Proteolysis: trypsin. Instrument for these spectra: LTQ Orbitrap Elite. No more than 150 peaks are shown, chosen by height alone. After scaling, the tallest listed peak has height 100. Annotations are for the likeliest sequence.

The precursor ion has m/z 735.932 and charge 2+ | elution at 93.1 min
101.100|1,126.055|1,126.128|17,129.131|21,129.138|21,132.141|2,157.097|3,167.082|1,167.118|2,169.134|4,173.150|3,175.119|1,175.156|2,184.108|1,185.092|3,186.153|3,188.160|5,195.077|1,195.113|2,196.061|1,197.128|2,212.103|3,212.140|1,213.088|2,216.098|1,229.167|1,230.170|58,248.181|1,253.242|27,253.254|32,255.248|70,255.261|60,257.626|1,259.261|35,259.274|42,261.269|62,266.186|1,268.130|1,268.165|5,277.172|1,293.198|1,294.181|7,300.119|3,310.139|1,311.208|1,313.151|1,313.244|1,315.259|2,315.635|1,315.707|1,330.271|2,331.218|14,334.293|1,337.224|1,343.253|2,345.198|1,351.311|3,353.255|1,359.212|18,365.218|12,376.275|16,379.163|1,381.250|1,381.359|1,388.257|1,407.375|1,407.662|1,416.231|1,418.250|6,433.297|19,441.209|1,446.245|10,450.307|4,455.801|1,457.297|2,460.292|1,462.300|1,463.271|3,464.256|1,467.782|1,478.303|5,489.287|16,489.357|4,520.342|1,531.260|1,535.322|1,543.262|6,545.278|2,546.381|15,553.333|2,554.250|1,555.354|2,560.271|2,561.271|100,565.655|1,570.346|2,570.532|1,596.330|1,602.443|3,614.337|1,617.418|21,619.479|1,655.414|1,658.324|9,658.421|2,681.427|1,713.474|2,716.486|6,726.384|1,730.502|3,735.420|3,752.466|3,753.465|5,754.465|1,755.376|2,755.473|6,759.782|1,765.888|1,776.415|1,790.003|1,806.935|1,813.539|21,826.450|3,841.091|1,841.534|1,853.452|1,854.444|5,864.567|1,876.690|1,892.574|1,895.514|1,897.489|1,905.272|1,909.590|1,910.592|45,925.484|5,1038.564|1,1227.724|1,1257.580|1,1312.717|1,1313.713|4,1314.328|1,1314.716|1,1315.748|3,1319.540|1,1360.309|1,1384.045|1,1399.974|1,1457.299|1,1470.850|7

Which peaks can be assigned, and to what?
y1 +K[TMT6plex] 376.275
y2 +G 433.297
y3 +L 546.381
y4 +A 617.418
y5 +V 716.486
y6 +P 813.539
y7 +P 910.592
y7++ 455.801
b1 +[TMT6plex]-E 359.212
b2 +S 446.245
b3 +D 561.271
b4 +P 658.324
b5 +P 755.376
b6 +V 854.444
b7 +A 925.484
b8 +L 1038.564
b3-H2O 543.262
a1 331.218
a2 418.250
a6 826.450
a7 897.489
p 1470.850
int(PVA) 268.165
int(PPV) 294.181
int(SDP) 300.119
int(DPP) 310.139
int(PPVA) 365.218
int(PVAL) 381.250
int(PPVAL) 478.303
int(PPVALG) 535.322
cleaved tag 230.170
reporter 126.128
reporter 129.131
reporter 129.138

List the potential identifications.
[TMT6plex]-ESDPPVALGK[TMT6plex]
Confidence: 99%

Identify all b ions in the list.
b1, b2, b3, b4, b5, b6, b7 and b8.

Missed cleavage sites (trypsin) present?
There are none.

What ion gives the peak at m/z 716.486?
m/z 716.486, ion y5, the last 5 residues (VALGK), charge 1+.

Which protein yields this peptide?
Protein disulfide-isomerase (MGAL_10B042352, A0A8B6BL85), residues 86 to 95.